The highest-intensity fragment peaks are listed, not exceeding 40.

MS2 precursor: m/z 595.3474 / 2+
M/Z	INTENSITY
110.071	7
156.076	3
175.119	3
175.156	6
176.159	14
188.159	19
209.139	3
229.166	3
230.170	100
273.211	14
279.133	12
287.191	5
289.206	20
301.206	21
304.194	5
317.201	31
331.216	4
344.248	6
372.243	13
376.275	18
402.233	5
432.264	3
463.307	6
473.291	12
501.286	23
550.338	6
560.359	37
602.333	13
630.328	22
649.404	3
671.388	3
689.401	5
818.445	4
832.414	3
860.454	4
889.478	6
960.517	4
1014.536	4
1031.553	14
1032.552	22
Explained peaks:
y1 +K(+229.16): 376.275
y2 +S: 463.307
y3 +P: 560.359
y4 +E: 689.401
y5 +E: 818.445
y6 +A: 889.478
b1 +(+229.16)-A: 301.206
b2 +A: 372.243
b3 +E: 501.286
b4 +E: 630.328
y4-H2O: 671.388
a1: 273.211
a2: 344.248
a3: 473.291
a4: 602.333
intact tag: 230.170
Sequence: (+229.16)-AAEEPSK(+229.16), probability 99%
Molecular formula: C46[13C]8H90N10[15N]2O17; Error: +3.9 ppm; Backbone bonds with an ion: 6 of 6; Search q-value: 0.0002; Protein: Myristoylated alanine-rich C-kinase substrate (MARCKS, P29966); Residues the ladder does not order: none

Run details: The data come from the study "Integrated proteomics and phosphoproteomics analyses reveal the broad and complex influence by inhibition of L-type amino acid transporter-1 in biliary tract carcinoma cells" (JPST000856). The analysed material came from Homo sapiens. Experimental condition: strain: KKU-100; material: biliary tract cancer cells; extract: whole proteome. Proteolysis was carried out with trypsin. Mass spectrometer: Q Exactive.